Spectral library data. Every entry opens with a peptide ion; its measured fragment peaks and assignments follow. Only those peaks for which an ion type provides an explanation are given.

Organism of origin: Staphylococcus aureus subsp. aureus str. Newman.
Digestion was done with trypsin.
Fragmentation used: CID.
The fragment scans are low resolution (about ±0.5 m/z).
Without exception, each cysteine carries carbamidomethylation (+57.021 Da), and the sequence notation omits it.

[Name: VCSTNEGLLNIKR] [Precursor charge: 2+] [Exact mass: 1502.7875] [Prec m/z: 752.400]
MZ, Abund, ion
260.27, 133, b(2)
416.33, 123, y(3)
513.33, 103, y(4)-17
530.40, 354, y(4)
623.08, 561, y(11)^2
643.51, 346, y(5)
691.48, 180, b(6)
703.05, 615, y(12)^2
743.48, 1000, precursor-18^2
813.56, 632, y(7)
814.59, 361, y(7) isotope
942.65, 292, y(8)
943.71, 128, y(8) isotope
974.42, 119, b(9)
975.25, 91, b(9) isotope
1056.58, 327, y(9)
1057.72, 118, y(9) isotope
1157.83, 211, y(10)
1158.79, 161, y(10) isotope
1201.67, 96, b(11)
1244.71, 510, y(11)
1245.75, 311, y(11) isotope
1329.82, 89, b(12)
$$$$
Certainty: almost certain, 99%

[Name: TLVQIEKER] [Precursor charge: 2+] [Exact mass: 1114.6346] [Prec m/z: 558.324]
MZ, Abund, ion
175.13, 32, y(1)
187.18, 201, a(2)
215.19, 210, b(2)
304.11, 58, y(2)
314.26, 57, b(3)
393.01, 188, y(6)-18^2
401.86, 123, y(6)^2
432.33, 190, y(3)
442.29, 60, b(4)
451.40, 1000, y(7)^2
508.02, 123, y(8)^2
543.37, 63, y(4)-18
549.21, 329, precursor-18^2
666.39, 37, b(6)-18
674.47, 465, y(5)
675.55, 88, y(5) isotope
684.47, 44, b(6)
802.48, 589, y(6)
803.47, 137, y(6) isotope
884.56, 35, y(7)-17
901.57, 398, y(7)
902.61, 87, y(7) isotope
941.65, 86, b(8)
$$$$
Certainty: almost certain, 99%

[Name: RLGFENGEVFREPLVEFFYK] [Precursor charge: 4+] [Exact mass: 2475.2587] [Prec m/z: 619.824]
MZ, Abund, ion
416.90, 171, y(6)^2
452.27, 74, b(8)^2
502.03, 140, b(9)^2
717.43, 139, b(6)
718.26, 82, b(6) isotope
733.42, 291, y(5)
734.44, 94, y(5) isotope
737.87, 478, y(11)^2
756.44, 95, b(7)-18
787.81, 1000, y(12)^2
823.23, 208, b(14)^2
832.57, 110, y(6)
872.55, 88, b(15)^2
880.60, 67, y(14)^2
903.57, 110, b(8)
$$$$
Certainty: almost certain, 99%

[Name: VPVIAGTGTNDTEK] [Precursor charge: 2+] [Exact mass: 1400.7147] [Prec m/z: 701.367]
MZ, Abund, ion
296.18, 113, b(3)
381.30, 264, a(4)
409.23, 157, b(4)
480.29, 218, b(5)
537.53, 56, b(6)
620.35, 87, b(7)-18
638.45, 38, b(7)
651.99, 523, y(13)^2
677.52, 50, b(8)-18
692.32, 520, precursor-18^2
764.39, 254, y(7)
865.54, 157, y(8)
866.60, 35, y(8) isotope
904.53, 119, y(9)-18
905.61, 33, y(9)-18 isotope
922.48, 1000, y(9)
923.51, 161, y(9) isotope
975.47, 94, y(10)-18
993.54, 811, y(10)
994.58, 143, y(10) isotope
1025.60, 59, b(11)
1026.71, 30, b(11) isotope
1106.60, 496, y(11)
1107.64, 115, y(11) isotope
1205.65, 180, y(12)
1237.64, 38, b(13)-18
1255.71, 55, b(13)
$$$$
Certainty: almost certain, 99%

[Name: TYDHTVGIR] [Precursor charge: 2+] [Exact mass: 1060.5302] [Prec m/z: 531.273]
MZ, Abund, ion
175.17, 38, y(1)
237.09, 201, a(2)
265.15, 50, b(2)
332.80, 139, y(6)-18^2
341.78, 172, y(6)^2
345.23, 120, y(3)
362.20, 22, b(3)-18
380.15, 47, b(3)
390.34, 221, y(7)-18^2
399.30, 307, y(7)^2
444.28, 170, y(4)
445.34, 25, y(4) isotope
480.84, 172, y(8)^2
517.11, 84, b(4)
522.35, 1000, precursor-18^2
545.37, 293, y(5)
546.38, 41, y(5) isotope
600.33, 30, b(5)-18
618.36, 58, b(5)
664.46, 27, y(6)-18
682.42, 244, y(6)
683.42, 57, y(6) isotope
717.32, 40, b(6)
779.49, 27, y(7)-18
780.52, 17, y(7)-18 isotope
797.43, 398, y(7)
798.44, 97, y(7) isotope
869.52, 28, b(8)-18
887.43, 62, b(8)
888.45, 24, b(8) isotope
$$$$
Certainty: almost certain, 99%